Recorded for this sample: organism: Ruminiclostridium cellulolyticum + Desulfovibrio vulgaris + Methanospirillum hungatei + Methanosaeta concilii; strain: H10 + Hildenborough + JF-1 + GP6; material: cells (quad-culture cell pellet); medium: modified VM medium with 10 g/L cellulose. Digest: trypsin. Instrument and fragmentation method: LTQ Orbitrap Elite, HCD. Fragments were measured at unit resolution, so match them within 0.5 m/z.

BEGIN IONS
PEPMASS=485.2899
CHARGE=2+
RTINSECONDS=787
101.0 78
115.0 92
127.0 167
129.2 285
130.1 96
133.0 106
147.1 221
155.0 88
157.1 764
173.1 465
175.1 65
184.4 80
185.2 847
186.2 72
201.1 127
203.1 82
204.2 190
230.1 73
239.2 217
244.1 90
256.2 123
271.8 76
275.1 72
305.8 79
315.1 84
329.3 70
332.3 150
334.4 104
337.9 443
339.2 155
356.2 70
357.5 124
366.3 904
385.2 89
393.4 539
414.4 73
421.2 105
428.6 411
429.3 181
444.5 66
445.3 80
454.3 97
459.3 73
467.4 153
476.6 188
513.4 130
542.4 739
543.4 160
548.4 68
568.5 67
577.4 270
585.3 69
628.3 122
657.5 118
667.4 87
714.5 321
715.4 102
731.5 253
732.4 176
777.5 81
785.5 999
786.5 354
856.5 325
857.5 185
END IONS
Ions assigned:
129.2,y1-H2O
147.1,y1
157.1,a2
185.2,b2
204.2,y2
256.2,b3
271.8,y5²⁺
329.3,y6²⁺
332.3,y3
393.4,y8²⁺
428.6,y9²⁺
445.3,y4
476.6,precursor-H2O²⁺
542.4,y5
543.4,y5 M+1
657.5,y6
714.5,y7
715.4,y7 M+1
785.5,y8
786.5,y8 M+1
856.5,y9
857.5,y9 M+1
Best hit: LAAGDPLKGK
Estimated probability: 99%
PTMs: none; Precursor mass error: -0.2 ppm; Matched intensity: 54%; Backbone bonds with an ion: 9 of 9; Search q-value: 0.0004; Source protein: SLH domain-containing protein (Ccel_3398, B8I1Q1); Neutral mass: 968.565 Da